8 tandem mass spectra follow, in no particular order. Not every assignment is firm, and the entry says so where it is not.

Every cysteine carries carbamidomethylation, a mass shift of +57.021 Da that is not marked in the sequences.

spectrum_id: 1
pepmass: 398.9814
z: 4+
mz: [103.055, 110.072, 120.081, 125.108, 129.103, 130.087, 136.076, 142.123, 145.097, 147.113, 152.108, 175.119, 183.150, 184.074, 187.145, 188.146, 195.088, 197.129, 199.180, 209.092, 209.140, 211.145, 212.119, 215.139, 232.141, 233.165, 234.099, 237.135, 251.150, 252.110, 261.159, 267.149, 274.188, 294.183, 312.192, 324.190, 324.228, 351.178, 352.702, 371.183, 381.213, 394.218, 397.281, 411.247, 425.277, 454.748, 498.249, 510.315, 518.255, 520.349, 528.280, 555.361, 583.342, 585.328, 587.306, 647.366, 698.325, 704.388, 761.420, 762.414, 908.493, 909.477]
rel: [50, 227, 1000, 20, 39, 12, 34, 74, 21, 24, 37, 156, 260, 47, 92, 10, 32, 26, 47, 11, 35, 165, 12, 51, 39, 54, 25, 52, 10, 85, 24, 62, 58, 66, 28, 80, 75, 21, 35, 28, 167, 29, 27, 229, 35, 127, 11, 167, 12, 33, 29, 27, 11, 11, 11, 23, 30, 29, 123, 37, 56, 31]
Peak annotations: {"110.07": "Imm-H", "120.08": "Imm-F", "175.12": "y1", "183.15": "int PI-CO", "187.15": "a2", "188.15": "a2+i", "195.09": "int GH", "197.13": "b2-H2O", "209.14": "int HV-CO", "211.15": "int PI", "215.14": "b2", "233.17": "int LF-CO", "237.14": "int HV", "252.11": "int GGH", "261.16": "int LF", "274.19": "y2", "294.18": "b3-H2O", "312.19": "b3", "324.19": "y5(2+)", "324.23": "int PIL", "351.18": "int GGHV", "352.70": "y6(2+)", "381.21": "y7(2+)", "394.22": "y3-NH3", "397.28": "a4", "411.25": "y3", "425.28": "b4", "454.75": "y8(2+)", "510.32": "y4", "520.35": "b5-H2O", "528.28": "y9(2+)", "704.39": "y6", "761.42": "y7", "908.49": "y8"}
Assignment: LTPILFFGGHVHVR
P(correct): 99%
Other candidates: none found

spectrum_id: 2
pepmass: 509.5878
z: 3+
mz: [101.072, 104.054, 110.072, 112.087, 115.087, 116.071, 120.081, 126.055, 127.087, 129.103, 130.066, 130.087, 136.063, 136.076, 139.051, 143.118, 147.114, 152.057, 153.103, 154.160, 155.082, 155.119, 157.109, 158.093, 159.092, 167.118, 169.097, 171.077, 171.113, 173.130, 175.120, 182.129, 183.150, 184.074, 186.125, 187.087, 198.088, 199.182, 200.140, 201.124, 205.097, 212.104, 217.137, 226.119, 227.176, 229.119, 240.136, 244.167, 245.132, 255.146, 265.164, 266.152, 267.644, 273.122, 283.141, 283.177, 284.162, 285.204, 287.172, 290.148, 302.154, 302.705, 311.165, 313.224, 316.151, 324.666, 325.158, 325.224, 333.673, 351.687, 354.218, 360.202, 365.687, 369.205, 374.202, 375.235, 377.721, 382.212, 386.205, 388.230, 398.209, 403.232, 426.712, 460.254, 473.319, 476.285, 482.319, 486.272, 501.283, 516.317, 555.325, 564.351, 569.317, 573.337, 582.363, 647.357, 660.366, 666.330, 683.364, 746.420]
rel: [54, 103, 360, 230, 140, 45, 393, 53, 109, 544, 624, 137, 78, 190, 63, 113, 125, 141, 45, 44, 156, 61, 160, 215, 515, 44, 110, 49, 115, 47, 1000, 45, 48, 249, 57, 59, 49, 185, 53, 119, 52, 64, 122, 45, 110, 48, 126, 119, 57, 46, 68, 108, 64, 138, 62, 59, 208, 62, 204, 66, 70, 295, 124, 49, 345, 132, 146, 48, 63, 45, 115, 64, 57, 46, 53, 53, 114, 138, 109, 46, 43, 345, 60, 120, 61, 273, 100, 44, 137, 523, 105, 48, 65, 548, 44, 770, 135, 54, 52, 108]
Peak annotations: {"101.07": "Imm-Q", "104.05": "Imm-M", "112.09": "Imm-R-NH3", "157.11": "y1-H2O", "158.09": "y1-NH3", "175.12": "y1", "273.12": "y2-NH3", "285.20": "b2", "290.15": "y2", "386.21": "y3-NH3", "403.23": "y3", "516.32": "y4", "569.32": "b5-H3PO4", "647.36": "y5", "683.36": "b6-H3PO4", "746.42": "y6"}
Assignment: RKS[Phospho]SQNVMIIDR
P(correct): 60%
Other candidates: RKSS[Phospho]QNVMIIDR (35%)

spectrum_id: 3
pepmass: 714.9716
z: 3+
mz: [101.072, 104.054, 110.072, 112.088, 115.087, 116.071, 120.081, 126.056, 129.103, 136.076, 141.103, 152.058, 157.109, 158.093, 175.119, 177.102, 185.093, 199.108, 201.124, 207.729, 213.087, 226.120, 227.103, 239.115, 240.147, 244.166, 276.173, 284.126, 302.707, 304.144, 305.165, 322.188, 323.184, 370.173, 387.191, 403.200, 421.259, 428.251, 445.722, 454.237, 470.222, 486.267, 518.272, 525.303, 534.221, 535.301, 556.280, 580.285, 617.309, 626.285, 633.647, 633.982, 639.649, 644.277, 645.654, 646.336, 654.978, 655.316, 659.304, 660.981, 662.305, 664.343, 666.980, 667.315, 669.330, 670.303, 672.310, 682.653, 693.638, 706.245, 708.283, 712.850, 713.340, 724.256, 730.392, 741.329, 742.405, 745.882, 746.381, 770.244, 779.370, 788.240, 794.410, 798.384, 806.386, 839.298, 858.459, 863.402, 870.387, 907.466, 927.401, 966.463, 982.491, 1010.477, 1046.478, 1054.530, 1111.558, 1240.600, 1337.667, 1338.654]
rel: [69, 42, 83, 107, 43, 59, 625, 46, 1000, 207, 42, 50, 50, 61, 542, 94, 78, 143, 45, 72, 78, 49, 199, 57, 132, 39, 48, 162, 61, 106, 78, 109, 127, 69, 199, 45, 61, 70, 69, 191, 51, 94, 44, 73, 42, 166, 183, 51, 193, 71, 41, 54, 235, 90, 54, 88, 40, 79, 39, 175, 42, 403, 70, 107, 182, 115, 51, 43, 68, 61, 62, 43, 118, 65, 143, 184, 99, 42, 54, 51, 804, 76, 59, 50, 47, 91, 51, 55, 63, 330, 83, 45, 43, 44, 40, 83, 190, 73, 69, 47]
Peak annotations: {"104.05": "Imm-M", "112.09": "Imm-R-NH3", "120.08": "Imm-F", "157.11": "y1-H2O", "158.09": "y1-NH3", "175.12": "y1", "185.09": "int SP", "199.11": "int PE-CO", "227.10": "int PE", "240.15": "b2-CH4SO", "276.17": "int FK", "284.13": "int PEG", "304.14": "b2", "305.17": "y2-NH3", "322.19": "y2", "421.26": "y3", "445.72": "y7-NH3(2+)", "454.24": "y7(2+)", "518.27": "y4-NH3", "534.22": "b4-H3PO4", "535.30": "y4", "556.28": "y9(2+)", "646.34": "y5-H2O", "664.34": "y5", "669.33": "y11(2+)", "693.64": "p-CH4SO(3+)", "708.28": "b6-H3PO4", "712.85": "y12(2+)", "779.37": "y6", "907.47": "y7", "1054.53": "y8", "1111.56": "y9", "1240.60": "y10"}
Assignment: RM[Oxidation]T[Phospho]M[Oxidation]SSPEGFKDENVFR
P(correct): 55%
Other candidates: RM[Oxidation]TM[Oxidation]S[Phospho]SPEGFKDENVFR (25%); RM[Oxidation]TM[Oxidation]SS[Phospho]PEGFKDENVFR (15%)

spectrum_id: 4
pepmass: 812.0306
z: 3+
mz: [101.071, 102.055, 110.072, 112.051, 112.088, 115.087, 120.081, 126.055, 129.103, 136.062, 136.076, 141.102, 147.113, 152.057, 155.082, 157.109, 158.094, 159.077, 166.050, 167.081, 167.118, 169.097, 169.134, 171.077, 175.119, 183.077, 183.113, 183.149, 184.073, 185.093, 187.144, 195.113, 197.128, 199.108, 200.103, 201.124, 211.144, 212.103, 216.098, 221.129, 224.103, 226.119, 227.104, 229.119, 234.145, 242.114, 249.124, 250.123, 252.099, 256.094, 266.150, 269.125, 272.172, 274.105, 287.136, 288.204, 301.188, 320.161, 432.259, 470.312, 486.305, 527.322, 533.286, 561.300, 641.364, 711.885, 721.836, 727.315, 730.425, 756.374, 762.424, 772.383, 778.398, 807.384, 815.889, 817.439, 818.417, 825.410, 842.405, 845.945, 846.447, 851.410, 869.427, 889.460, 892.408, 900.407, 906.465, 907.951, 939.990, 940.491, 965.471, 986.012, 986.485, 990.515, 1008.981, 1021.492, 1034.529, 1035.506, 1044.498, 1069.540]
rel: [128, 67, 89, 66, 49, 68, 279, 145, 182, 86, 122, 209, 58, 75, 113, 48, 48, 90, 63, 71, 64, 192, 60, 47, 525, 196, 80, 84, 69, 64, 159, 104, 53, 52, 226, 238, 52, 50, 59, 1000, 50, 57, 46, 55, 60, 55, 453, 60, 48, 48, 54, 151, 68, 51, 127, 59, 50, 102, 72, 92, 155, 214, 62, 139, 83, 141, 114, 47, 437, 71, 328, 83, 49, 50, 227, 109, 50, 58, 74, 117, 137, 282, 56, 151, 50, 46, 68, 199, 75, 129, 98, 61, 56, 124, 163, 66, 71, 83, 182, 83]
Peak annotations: {"102.06": "Imm-E", "112.09": "Imm-R-NH3", "120.08": "Imm-F", "157.11": "y1-H2O", "158.09": "y1-NH3", "175.12": "y1", "221.13": "a2", "249.12": "b2", "256.09": "int ASD-H2O", "274.11": "int ASD", "320.16": "b3", "432.26": "y4", "561.30": "y5", "772.38": "y14-H3PO4(2+)", "815.89": "y15-H3PO4(2+)", "851.41": "y16-H3PO4(2+)", "892.41": "y8", "900.41": "y16(2+)", "907.95": "y17-H3PO4(2+)", "965.47": "y18-H3PO4(2+)", "1008.98": "y19-H3PO4(2+)", "1044.50": "y20-H3PO4(2+)"}
Assignment: TFASDLASTPERVS[Phospho]SEDESAVR
P(correct): 60%
Other candidates: TFASDLAST[Phospho]PERVSSEDESAVR (25%); TFASDLASTPERVSS[Phospho]EDESAVR (10%)

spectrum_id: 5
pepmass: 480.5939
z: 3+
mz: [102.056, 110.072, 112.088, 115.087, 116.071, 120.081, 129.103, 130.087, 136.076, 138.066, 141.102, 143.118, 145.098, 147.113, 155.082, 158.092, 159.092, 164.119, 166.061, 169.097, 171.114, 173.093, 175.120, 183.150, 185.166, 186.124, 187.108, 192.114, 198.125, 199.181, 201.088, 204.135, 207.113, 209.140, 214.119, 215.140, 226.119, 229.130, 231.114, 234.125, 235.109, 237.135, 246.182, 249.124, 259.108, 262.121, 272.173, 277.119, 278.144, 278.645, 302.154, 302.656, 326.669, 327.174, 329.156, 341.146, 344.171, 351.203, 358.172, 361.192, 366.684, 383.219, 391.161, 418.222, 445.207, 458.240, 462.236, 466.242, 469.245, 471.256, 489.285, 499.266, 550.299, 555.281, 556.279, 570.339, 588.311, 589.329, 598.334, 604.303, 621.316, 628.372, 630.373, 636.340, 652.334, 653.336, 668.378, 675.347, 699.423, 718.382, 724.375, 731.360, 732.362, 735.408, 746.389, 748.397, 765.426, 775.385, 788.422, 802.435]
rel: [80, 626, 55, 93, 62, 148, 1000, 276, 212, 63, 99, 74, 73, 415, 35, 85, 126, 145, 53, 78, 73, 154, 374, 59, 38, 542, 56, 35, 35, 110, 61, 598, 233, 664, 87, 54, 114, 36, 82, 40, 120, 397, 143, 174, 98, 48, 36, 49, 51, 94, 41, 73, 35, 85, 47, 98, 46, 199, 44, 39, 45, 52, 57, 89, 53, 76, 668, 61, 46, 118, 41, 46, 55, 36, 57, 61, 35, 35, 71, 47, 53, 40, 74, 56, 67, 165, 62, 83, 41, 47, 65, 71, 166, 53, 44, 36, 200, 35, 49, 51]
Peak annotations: {"102.06": "Imm-E", "110.07": "Imm-H", "120.08": "Imm-F", "129.10": "y1-H2O", "130.09": "y1-NH3", "147.11": "y1", "209.14": "a2", "237.14": "b2", "246.18": "y2", "341.15": "int PQD", "391.16": "int NFE", "469.25": "int PQDK", "471.26": "int QDKV", "489.29": "int KVNF", "636.34": "y5", "718.38": "y6-NH3", "735.41": "y6"}
Assignment: HVPQDKVNFEVK
P(correct): 90%
Other candidates: none found

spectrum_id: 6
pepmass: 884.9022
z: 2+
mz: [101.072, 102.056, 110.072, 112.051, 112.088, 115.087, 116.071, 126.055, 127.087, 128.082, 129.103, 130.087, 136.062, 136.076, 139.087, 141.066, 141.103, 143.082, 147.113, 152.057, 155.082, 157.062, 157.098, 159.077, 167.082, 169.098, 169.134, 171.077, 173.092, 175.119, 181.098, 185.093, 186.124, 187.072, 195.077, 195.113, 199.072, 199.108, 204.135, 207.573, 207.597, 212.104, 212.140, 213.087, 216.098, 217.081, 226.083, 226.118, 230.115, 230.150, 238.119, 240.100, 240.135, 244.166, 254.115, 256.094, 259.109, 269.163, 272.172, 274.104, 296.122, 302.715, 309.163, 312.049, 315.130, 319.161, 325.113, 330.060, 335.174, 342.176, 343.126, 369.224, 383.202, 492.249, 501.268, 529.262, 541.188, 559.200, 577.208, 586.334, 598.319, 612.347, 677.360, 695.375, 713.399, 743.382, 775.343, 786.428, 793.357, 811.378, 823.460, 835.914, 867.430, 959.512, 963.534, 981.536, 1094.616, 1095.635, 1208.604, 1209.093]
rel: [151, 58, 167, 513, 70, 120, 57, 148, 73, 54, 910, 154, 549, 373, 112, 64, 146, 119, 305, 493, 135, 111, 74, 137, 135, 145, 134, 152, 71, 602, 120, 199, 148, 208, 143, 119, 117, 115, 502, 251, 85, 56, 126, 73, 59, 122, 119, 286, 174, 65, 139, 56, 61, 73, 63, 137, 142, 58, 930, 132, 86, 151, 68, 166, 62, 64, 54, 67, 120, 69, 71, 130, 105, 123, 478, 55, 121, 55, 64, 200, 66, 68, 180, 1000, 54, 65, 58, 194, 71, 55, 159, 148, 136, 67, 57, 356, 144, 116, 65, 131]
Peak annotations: {"102.06": "Imm-E", "129.10": "y1-H2O", "130.09": "y1-NH3", "147.11": "y1", "159.08": "a2", "186.12": "y2-H2O", "187.07": "b2", "204.14": "y2", "256.09": "b3-H2O", "274.10": "b3", "319.16": "y3", "343.13": "b4-H2O", "501.27": "y5-H3PO4", "559.20": "b6-H2O", "577.21": "b6", "598.32": "y6-H3PO4", "695.38": "y7-H3PO4", "775.34": "y7-H2O", "793.36": "y7", "835.91": "p-H3PO4(2+)", "981.54": "y10-H3PO4", "1094.62": "y11-H3PO4"}
Assignment: ADSSSELGTKPPS[Phospho]LDGK
P(correct): 99%
Other candidates: none found

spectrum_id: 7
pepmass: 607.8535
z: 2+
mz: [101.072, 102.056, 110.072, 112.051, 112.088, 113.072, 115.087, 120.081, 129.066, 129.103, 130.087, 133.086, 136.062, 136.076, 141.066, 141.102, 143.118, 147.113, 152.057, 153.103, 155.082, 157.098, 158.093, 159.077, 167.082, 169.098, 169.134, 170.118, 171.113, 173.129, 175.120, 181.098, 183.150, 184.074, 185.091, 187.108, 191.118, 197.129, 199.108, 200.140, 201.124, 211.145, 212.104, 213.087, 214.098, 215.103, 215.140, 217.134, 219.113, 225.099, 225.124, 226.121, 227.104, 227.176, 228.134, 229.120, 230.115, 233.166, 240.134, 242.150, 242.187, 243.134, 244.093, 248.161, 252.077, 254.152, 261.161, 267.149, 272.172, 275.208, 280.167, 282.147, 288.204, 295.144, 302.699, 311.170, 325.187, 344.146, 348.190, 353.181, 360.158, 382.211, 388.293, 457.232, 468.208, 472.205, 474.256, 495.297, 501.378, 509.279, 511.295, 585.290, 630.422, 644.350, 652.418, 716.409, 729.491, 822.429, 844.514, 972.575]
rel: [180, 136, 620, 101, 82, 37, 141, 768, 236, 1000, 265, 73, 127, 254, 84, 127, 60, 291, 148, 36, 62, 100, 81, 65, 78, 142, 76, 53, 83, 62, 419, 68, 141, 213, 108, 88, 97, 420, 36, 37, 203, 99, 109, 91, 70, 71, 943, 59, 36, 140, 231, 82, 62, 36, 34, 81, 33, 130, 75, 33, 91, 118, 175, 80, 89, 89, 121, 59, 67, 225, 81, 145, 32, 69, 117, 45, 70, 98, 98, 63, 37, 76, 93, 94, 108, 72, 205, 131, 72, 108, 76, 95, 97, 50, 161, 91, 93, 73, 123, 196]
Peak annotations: {"102.06": "a1", "129.10": "y1-H2O", "130.09": "y1-NH3", "147.11": "y1", "215.14": "a2", "225.12": "b2-H2O", "242.15": "int IGA", "243.13": "b2", "244.09": "int GAD", "275.21": "y2", "282.15": "b3-H2O", "344.15": "int DVE", "353.18": "b4-H2O", "388.29": "y3", "457.23": "int DVEL", "468.21": "b5-H2O", "501.38": "y4", "585.29": "b6", "630.42": "y5", "729.49": "y6", "844.51": "y7", "972.58": "y9"}
Assignment: EIGADVELLKK
P(correct): 99%
Other candidates: none found

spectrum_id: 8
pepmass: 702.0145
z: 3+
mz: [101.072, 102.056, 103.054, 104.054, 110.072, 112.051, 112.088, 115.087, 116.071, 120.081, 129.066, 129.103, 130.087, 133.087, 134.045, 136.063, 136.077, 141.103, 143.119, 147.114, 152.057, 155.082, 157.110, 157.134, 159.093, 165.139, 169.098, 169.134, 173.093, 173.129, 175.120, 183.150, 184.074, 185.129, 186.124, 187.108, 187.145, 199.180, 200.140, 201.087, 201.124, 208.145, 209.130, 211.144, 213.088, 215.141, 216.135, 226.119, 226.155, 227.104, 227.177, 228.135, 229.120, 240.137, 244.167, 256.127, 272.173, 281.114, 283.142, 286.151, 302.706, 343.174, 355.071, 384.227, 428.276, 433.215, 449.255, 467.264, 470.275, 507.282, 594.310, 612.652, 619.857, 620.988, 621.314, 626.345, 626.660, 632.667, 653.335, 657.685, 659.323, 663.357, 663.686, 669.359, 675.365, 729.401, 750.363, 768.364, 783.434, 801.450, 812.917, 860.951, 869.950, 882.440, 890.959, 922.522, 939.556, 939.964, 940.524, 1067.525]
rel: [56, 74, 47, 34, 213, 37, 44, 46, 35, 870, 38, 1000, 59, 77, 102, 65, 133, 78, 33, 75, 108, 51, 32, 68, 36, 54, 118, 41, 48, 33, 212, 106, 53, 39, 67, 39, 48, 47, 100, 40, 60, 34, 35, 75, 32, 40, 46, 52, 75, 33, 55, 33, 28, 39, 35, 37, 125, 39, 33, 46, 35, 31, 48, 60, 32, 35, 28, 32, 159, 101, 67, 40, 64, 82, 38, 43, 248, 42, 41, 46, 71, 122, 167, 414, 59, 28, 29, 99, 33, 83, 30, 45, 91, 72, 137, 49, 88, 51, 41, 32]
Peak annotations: {"101.07": "Imm-Q", "102.06": "a1", "112.09": "Imm-R-NH3", "157.11": "y1-H2O", "175.12": "y1", "272.17": "y2", "286.15": "b2", "343.17": "b3", "428.28": "y3", "470.28": "y8(2+)", "619.86": "y11(2+)", "653.34": "b6-H3PO4", "669.36": "p-H3PO4(3+)", "729.40": "y6", "768.36": "b7-H3PO4", "922.52": "y8-NH3", "1067.53": "b10-H3PO4"}
Assignment: ERGQS[Phospho]LDNGKPLATERPR
P(correct): 99%
Other candidates: none found

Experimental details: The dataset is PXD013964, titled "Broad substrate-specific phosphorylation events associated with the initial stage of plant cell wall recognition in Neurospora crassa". Sample source (organism): Neurospora crassa. Enzyme: trypsin. For these measurements the instrument was Q Exactive.